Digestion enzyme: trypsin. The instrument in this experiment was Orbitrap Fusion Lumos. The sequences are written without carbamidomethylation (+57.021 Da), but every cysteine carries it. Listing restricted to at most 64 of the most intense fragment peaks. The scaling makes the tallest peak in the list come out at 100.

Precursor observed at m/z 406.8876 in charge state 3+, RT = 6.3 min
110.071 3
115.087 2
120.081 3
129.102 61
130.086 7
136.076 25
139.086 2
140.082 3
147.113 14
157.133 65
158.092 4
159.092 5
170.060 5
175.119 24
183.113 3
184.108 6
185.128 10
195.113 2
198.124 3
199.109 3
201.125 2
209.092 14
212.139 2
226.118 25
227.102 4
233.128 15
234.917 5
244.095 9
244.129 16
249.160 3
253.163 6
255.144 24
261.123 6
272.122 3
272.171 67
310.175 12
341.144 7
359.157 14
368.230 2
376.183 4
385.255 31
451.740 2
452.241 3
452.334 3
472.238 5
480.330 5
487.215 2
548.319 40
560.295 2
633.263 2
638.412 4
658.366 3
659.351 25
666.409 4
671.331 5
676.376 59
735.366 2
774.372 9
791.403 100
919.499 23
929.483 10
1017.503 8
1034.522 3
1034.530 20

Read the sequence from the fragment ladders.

A precursor at m/z 406.8876 with charge 3+ means a neutral mass of 1217.641 Da.

y fragments, read from the C-terminus, starting with one water and one proton (19.018):
y1 175.119: +156.101 = R
y2 272.171: +97.052 = P
y3 385.255: +113.084 = L/I
y4 548.319: +163.064 = Y
y5 676.376: +128.057 = Q
y6 791.403: +115.027 = D
y7 919.499: +128.096 = K
y8 1034.530: +115.031 = D
Last y -> MH+ (whole peptide): 184.12 = tentatively A + L/I, order unknown

b series, N-terminal end first, starting from the mass of a proton (1.007):
b2 185.128: +184.121 = tentatively A + L/I, order unknown
b? 671.331: +486.203 = unidentified residues

Putting the steps together: <gap 184.121>DKDQYLPR. This is not a full sequence. L = Leu or Ile.

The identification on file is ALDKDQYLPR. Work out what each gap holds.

184.121 = AL (calculated 184.121)
The peptide's calculated mass is 1217.640 Da.

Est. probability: 0.99
Marked peaks:
  175.119 y1
  272.171 y2
  385.255 y3
  548.319 y4
  676.376 y5
  791.403 y6
  919.499 y7
  1034.530 y8
  185.128 b2
  671.331 b6
  158.092 y1-17
  255.144 y2-17
  368.230 y3-17
  659.351 y5-17
  774.372 y6-17
  451.740 y7-17^2
  1017.503 y8-17
  157.133 a2
  244.095 internal DQ
  244.129 internal DK
  359.157 internal DKD
  472.238 internal LDKD
  487.215 internal DKDQ
  136.076 imm. Y
  452.241 y7-17^2 M+1